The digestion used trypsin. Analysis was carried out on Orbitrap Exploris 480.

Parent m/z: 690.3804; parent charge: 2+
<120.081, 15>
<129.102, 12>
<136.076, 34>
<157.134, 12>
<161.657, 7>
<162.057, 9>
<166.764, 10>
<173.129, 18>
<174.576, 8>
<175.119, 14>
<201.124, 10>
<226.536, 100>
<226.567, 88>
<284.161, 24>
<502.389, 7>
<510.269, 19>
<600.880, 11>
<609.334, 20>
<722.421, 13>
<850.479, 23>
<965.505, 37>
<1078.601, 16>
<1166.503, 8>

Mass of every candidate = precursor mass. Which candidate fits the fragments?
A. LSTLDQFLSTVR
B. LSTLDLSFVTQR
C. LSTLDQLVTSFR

LSTLDQLVTSFR, choice C. Compare the matched b and y ions: 6 for A, 5 for B and 8 for C.

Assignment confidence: almost certain, 99%
Peak assignments:
120.08: imm F
173.13: a2
175.12: y1
201.12: b2
284.16: b3-H2O
510.27: y4
609.33: y5
722.42: y6
850.48: y7
965.51: y8
1078.60: y9